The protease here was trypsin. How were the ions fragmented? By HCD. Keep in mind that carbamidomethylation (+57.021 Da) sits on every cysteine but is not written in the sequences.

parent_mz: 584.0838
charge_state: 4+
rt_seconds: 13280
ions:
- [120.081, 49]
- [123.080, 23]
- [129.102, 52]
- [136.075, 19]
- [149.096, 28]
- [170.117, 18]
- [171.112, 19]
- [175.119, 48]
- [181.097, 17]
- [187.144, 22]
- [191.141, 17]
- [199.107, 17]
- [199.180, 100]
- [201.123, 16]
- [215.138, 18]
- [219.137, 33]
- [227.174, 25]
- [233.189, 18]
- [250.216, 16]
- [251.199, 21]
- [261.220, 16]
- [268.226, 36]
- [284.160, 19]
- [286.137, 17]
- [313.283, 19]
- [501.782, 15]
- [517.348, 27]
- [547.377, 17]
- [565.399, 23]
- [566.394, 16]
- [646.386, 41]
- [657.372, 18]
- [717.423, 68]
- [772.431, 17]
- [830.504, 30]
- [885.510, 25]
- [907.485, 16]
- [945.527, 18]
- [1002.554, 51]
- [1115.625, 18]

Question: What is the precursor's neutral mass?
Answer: Mass (neutral) 2332.306 Da, computed as (m/z − 1.00728) × 4.

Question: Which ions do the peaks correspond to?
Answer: y1 = 175.119; y4 = 517.348; y5 = 646.386; y6 = 717.423; y7 = 830.504; y8 = 945.527; y9 = 1002.554; y9++ = 501.782; y10 = 1115.625; y12++ = 657.372; b2 = 227.174; b7 = 907.485; a2 = 199.180; int. LG = 171.112; int. PT-H2O = 181.097; int. TL-CO = 187.144; int. PT = 199.107; int. TL = 215.138; int. LGD = 286.137; imm. F = 120.081

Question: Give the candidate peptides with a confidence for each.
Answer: LIEFFKEIPTLGDLAETLKR (99%)

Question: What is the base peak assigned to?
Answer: The ion a2 gives the peak at m/z 199.180; it corresponds to the first 2 residues (LI), charge 1+, minus CO.

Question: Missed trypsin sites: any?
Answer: 2 skipped, after K6 and K19.

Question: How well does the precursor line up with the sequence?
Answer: Theory gives m/z 584.0833; the error is then +0.8 ppm.